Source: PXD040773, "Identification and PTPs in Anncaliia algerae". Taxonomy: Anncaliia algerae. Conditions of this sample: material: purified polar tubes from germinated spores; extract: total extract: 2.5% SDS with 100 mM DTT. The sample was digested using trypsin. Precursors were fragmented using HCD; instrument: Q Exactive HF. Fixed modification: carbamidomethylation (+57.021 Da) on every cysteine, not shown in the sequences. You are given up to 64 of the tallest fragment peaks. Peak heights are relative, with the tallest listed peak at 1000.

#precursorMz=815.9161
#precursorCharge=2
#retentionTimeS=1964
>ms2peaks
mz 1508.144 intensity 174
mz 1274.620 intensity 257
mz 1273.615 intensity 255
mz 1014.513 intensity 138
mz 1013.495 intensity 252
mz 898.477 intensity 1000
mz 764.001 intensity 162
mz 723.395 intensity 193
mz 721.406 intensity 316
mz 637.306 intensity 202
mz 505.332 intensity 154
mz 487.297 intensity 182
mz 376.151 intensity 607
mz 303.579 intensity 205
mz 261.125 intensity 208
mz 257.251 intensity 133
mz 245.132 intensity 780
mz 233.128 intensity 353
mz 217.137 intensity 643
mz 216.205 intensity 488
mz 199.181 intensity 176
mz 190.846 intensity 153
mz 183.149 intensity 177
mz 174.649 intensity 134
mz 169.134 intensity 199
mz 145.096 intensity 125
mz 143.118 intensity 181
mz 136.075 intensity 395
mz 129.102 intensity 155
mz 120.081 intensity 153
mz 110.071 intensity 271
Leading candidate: IMLPYDPTGINGPSR (confidence 0.90)
Mods: none
Chemical formula: C72H115N19O22S
Theoretical neutral mass: 1629.8185 Da
Mass error: -0.5 ppm
Matched intensity: 50%
Bond coverage: 4 of 14
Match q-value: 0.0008
Source protein: 40S ribosomal protein S3 (H312_02565, A0A059EYZ1)
Precursor neutral mass: 1629.818 Da
Fragment ions: 136.075 (Y immonium), 217.137 (a2), 245.132 (b2), 376.151 (PYD internal), 637.306 (y12 2+), 898.477 (y9), 1013.495 (y10), 1273.615 (y12), 1274.620 (y12 isotope)